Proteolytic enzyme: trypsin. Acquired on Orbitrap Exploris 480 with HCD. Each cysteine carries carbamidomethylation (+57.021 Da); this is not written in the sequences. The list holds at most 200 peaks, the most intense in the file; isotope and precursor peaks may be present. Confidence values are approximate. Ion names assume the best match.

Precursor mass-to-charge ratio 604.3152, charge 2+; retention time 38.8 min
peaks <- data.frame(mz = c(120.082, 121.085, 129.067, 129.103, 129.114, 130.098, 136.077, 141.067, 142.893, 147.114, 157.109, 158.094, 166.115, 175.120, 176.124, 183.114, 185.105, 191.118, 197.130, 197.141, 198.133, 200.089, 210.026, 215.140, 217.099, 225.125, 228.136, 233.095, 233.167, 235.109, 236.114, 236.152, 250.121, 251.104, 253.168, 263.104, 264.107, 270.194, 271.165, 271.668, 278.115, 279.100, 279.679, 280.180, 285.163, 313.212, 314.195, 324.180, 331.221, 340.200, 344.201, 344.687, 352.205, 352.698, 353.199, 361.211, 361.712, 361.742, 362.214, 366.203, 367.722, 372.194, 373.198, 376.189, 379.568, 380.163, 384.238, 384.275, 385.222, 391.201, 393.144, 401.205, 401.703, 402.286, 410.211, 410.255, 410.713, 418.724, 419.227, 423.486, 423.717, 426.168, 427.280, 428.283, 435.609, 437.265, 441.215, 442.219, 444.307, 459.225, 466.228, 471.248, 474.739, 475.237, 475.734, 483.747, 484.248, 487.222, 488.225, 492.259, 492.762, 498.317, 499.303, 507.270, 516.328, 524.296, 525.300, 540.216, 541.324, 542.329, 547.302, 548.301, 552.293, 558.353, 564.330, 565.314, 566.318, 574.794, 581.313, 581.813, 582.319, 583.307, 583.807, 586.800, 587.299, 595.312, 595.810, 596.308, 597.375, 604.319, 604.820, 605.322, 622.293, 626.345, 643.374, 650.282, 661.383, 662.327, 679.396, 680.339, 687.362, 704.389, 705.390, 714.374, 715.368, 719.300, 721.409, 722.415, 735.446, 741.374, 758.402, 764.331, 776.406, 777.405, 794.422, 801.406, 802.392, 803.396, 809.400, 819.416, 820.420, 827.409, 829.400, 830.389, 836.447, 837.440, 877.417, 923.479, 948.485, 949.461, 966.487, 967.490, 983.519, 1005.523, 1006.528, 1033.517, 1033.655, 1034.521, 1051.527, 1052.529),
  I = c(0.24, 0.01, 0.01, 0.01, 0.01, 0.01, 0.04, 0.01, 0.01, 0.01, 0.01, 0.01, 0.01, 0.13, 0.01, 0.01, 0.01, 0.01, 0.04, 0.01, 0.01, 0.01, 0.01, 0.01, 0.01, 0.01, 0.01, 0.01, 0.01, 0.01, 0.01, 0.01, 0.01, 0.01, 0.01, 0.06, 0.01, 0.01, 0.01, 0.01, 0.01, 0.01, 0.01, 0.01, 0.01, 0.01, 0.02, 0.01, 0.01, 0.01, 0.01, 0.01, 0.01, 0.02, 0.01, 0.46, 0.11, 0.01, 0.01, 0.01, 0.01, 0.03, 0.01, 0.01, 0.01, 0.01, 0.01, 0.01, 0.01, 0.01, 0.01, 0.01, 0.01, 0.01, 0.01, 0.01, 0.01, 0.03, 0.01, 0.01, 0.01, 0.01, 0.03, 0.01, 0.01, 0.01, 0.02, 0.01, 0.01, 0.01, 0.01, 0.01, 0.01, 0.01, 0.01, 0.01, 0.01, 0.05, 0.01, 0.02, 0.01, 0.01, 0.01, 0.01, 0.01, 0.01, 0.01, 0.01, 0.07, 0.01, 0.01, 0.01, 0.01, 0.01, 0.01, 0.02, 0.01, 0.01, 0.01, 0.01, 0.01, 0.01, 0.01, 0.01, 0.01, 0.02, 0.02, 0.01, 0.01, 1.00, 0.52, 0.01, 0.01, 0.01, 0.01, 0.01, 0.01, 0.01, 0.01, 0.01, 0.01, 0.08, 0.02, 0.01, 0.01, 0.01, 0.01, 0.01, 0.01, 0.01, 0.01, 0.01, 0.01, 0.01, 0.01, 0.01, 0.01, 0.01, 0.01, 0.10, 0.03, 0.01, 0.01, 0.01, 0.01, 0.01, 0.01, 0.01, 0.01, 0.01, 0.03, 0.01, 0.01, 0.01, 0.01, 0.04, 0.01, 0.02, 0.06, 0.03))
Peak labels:
120.082,Imm-F
121.085,Imm-F isotope
129.114,Imm-R
136.077,Imm-Y
157.109,y1-H2O
158.094,y1-NH3
175.120,y1
176.124,y1 isotope
197.130,a2
198.133,a2 isotope
225.125,b2
228.136,internal NL
235.109,internal FD-CO
236.114,internal FD-CO isotope
250.121,internal YN-CO
251.104,internal DY-CO
263.104,internal FD
264.107,internal FD isotope
270.194,internal LR
271.165,y4-NH3 2+
271.668,y4-NH3 2+ isotope
278.115,internal YN
279.100,internal DY
279.679,y4 2+
280.180,y4 2+ isotope
313.212,y2-H2O
314.195,y2-NH3
331.221,y2
344.201,a3
352.698,y5-NH3 2+
353.199,y5-NH3 2+ isotope
361.211,y5 2+
361.712,y5 2+ isotope
362.214,y5 2+ 2nd isotope
372.194,b3
373.198,b3 isotope
376.189,internal LFD
384.238,internal NLR
391.201,internal YNL
393.144,internal DYN
410.211,y6-NH3 2+
410.713,y6-NH3 2+ isotope
418.724,y6 2+
419.227,y6 2+ isotope
426.168,internal FDY
427.280,y3-NH3
428.283,y3-NH3 isotope
444.307,y3
459.225,a4
483.747,y7-NH3 2+
484.248,y7-NH3 2+ isotope
487.222,b4
488.225,b4 isotope
492.259,y7 2+
492.762,y7 2+ isotope
540.216,internal FDYN
541.324,y4-NH3
542.329,y4-NH3 isotope
547.302,internal YNLR
548.301,internal YNLR isotope
558.353,y4
595.312,precursor-H2O 2+
595.810,precursor-NH3 2+
596.308,precursor-NH3 2+ isotope
604.319,precursor 2+
604.820,precursor 2+ isotope
605.322,precursor 2+ 2nd isotope
622.293,a5
650.282,b5
704.389,y5-NH3
705.390,y5-NH3 isotope
721.409,y5
722.415,y5 isotope
764.331,b6
819.416,y6-NH3
820.420,y6-NH3 isotope
836.447,y6
877.417,b7
966.487,y7-NH3
967.490,y7-NH3 isotope
983.519,y7
1005.523,a8
1006.528,a8 isotope
1033.517,b8
1034.521,b8 isotope
Assignment: (pyro)-ELFDYNLRR - 75%
Neutral mass: 1206.616 Da